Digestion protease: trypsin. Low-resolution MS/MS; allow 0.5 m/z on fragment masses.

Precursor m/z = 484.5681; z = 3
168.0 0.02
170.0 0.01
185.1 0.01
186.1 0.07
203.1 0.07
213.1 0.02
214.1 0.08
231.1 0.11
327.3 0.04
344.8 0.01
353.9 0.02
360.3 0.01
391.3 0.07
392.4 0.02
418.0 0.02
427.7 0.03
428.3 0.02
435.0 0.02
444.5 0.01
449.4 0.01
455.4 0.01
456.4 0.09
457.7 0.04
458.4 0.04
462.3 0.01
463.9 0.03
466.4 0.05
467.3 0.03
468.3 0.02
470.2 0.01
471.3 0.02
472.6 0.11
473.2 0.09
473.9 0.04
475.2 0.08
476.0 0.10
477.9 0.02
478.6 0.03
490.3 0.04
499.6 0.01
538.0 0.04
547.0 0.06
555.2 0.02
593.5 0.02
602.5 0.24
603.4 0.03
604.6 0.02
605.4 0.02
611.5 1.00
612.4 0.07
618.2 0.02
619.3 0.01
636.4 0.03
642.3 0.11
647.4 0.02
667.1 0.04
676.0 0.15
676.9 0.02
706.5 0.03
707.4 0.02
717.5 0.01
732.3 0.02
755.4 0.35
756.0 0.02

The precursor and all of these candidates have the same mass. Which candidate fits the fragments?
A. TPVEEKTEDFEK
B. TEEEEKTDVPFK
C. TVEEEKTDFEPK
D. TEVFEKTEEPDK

B; TEEEEKTDVPFK.

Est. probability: 99%
Matched peaks: 203.1 a2; 214.1 b2-NH3; 231.1 b2; 391.3 y3; 392.4 y3 isotope; 490.3 y4; 547.0 y9++; 602.5 y10-H2O++; 605.4 y5; 611.5 y10++; 618.2 b5; 676.0 y11++; 706.5 y6